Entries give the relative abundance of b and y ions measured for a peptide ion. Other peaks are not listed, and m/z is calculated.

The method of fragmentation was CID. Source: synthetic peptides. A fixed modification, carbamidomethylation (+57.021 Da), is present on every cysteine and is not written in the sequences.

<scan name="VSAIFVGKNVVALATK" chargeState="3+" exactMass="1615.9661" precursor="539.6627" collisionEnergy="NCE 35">
<masses>160.102 187.108 216.644 248.160 252.163 258.145 301.697 319.198 351.231 371.229 401.745 408.253 432.282 458.766 472.300 500.811 503.319 508.300 518.297 550.345 557.835 593.353 602.387 617.366 623.880 649.895 674.387 680.422 685.414 701.456 715.940 735.938 759.456 802.482 815.499 916.525 943.594 1000.615 1015.594 1099.683 1114.662 1185.699</masses>
<heights>1 5 1 2 1 3 6 6 1 7 3 3 17 23 6 10 64 48 10 11 39 19 64 9 30 12 4 16 5 7 100 5 54 5 8 18 1 1 12 1 1 1</heights>
<annotation>"y3^2" "b2" "y4^2" "y2" "y5^2" "b3" "y6^2" "y3" "y7^2" "b4" "b8^2" "y8^2" "y4" "b9^2" "y9^2" "y10^2" "y5" "b10^2" "b5" "y11^2" "b11^2" "b12^2" "y6" "b6" "y12^2" "b13^2" "b7" "y13^2" "b14^2" "y7" "y14^2" "b15^2" "y15^2" "b8" "y8" "b9" "y9" "y10" "b10" "y11" "b11" "b12"</annotation>
</scan>

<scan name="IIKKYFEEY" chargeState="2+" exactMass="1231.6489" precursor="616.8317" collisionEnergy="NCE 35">
<masses>182.081 227.175 242.186 311.124 355.270 397.252 439.700 440.166 461.773 483.365 503.748 526.295 560.290 587.235 646.429 750.298 793.497 878.393 922.540 1006.488 1051.582 1119.572</masses>
<heights>7 16 2 9 3 1 1 5 2 11 82 51 49 7 15 8 14 37 35 100 10 6</heights>
<annotation>"y1" "b2" "b4^2" "y2" "b3" "b6^2" "y6^2" "y3" "b7^2" "b4" "y7^2" "b8^2" "y8^2" "y4" "b5" "y5" "b6" "y6" "b7" "y7" "b8" "y8"</annotation>
</scan>

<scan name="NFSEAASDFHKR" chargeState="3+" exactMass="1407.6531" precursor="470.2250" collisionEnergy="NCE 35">
<masses>175.119 262.119 294.174 303.214 349.151 351.688 395.204 430.722 440.273 466.241 478.193 530.762 549.230 553.731 574.278 587.341 617.778 620.267 647.812 702.368 789.400 822.326 860.437</masses>
<heights>2 10 1 1 1 1 1 2 1 1 1 7 1 1 100 1 1 1 6 1 1 1 1</heights>
<annotation>"y1" "b2" "y4^2" "y2" "b3" "y5^2" "y6^2" "y7^2" "y3" "y8^2" "b4" "y9^2" "b5" "b10^2" "y10^2" "y4" "b11^2" "b6" "y11^2" "y5" "y6" "b8" "y7"</annotation>
</scan>

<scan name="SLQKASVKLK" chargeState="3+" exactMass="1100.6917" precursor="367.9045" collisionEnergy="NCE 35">
<masses>147.113 194.650 201.123 229.142 244.184 260.197 264.661 287.700 308.177 323.218 329.182 387.266 388.292 421.758 451.295 457.277 478.300 487.360 507.837 528.314 574.392 615.346 645.429 714.414 773.524 842.509</masses>
<heights>14 1 25 1 20 4 2 4 1 4 2 11 10 16 99 6 100 39 11 1 6 3 5 1 1 1</heights>
<annotation>"y1" "y3^2" "b2" "b4^2" "y4^2" "y2" "b5^2" "y5^2" "b6^2" "y6^2" "b3" "y7^2" "y3" "b8^2" "y8^2" "b4" "b9^2" "y4" "y9^2" "b5" "y5" "b6" "y6" "b7" "y7" "b8"</annotation>
</scan>

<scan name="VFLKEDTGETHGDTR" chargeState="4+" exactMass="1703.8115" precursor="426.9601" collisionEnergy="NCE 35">
<masses>175.119 196.100 224.611 229.445 247.144 272.460 276.167 291.467 293.141 309.186 343.664 360.228 363.492 366.700 391.194 406.506 408.186 417.224 419.875 436.696 438.882 448.215 449.204 477.225 486.899 487.220 510.256 535.922 544.734 560.780 585.274 609.255 617.366 629.309 657.820 673.303 686.322 729.845 732.393 765.857 833.440 872.386 890.462 1019.504</masses>
<heights>1 1 1 1 8 1 8 1 1 1 4 1 1 1 1 1 1 1 1 2 1 1 4 2 100 100 1 50 1 1 1 2 1 1 1 1 1 1 1 1 1 1 1 1</heights>
<annotation>"y1" "y3^2" "y4^2" "y6^3" "b2" "y7^3" "y2" "y8^3" "y5^2" "b5^2" "y6^2" "b3" "y10^3" "b6^2" "y3" "y11^3" "y7^2" "b7^2" "b11^3" "y8^2" "b12^3" "y4" "y12^3" "b13^3" "y13^3" "y9^2" "b9^2" "y14^3" "y10^2" "b10^2" "y5" "y11^2" "b5" "b11^2" "b12^2" "y12^2" "y6" "y13^2" "b6" "b14^2" "b7" "y8" "b8" "b9"</annotation>
</scan>

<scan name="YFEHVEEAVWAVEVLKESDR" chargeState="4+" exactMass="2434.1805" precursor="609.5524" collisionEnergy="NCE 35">
<masses>175.119 212.110 289.124 290.146 311.139 317.661 338.658 358.865 374.203 377.178 382.544 403.179 440.182 444.570 467.701 477.593 488.259 501.272 503.219 506.221 537.793 544.286 552.753 573.312 577.241 587.300 634.315 645.793 666.351 676.309 681.312 687.011 709.023 715.886 716.021 730.846 747.400 751.404 754.364 805.352 815.925 846.468 880.447 901.443 934.394 965.491 975.511 1005.431 1073.528 1104.500 1145.616 1331.695 1361.616</masses>
<heights>1 1 1 1 2 1 1 1 1 1 1 2 1 22 2 8 2 1 16 3 15 2 14 19 2 2 1 6 100 1 3 1 11 7 7 1 1 3 1 2 3 1 1 1 2 1 1 14 1 9 1 1 1</heights>
<annotation>"y1" "y5^3" "b4^2" "y2" "b2" "y5^2" "b5^2" "y9^3" "y6^2" "y3" "y10^3" "b6^2" "b3" "y11^3" "b7^2" "y12^3" "y8^2" "y13^3" "b8^2" "y4" "y9^2" "y14^3" "b9^2" "y10^2" "b4" "y15^3" "y5" "b10^2" "y11^2" "b5" "b11^2" "b17^3" "y18^3" "y12^2" "b18^3" "b12^2" "y6" "y13^2" "b19^3" "b6" "y14^2" "y7" "y15^2" "b15^2" "b7" "b16^2" "y8" "b8" "b18^2" "b9" "y10" "y11" "b11"</annotation>
</scan>